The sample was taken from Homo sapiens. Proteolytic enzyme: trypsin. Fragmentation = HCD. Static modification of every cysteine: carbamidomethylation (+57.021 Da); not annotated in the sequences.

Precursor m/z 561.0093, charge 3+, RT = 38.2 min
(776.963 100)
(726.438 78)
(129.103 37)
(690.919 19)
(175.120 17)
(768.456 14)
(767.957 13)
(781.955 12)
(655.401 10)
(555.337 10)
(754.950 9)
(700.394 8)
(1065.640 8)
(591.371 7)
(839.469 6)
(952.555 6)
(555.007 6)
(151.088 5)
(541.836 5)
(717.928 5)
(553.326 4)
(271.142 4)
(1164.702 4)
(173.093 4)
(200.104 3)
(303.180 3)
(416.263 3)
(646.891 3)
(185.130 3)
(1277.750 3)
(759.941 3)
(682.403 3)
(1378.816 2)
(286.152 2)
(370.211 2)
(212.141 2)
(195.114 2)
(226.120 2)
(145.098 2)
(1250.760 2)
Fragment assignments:
145.098,internal-TA-CO
173.093,internal-TA
175.120,y1
200.104,internal-AQ
212.141,b2-H2O
271.142,internal-AAQ
286.152,y2-NH3
303.180,y2
370.211,internal-AAQV
416.263,y3
541.836,y8^2
553.326,y4
555.007,precursor-H2O^3
555.337,precursor-NH3^3
591.371,y9^2
646.891,y10-NH3^2
655.401,y10^2
682.403,y11-NH3^2
690.919,y11^2
700.394,y5
717.928,y12-NH3^2
726.438,y12^2
767.957,y13-H2O^2
768.456,y13-NH3^2
776.963,y13^2
839.469,y6-NH3
952.555,y7-NH3
1065.640,y8-NH3
1164.702,y9-NH3
Sequence: KTAAQVLIRFHIQR
Confidence: secure, 99%
PTMs: none; Molecular formula: C76H129N25O18; Precursor mass error: +6.7 ppm; Matched intensity: 81%; Bonds covered: 11 of 13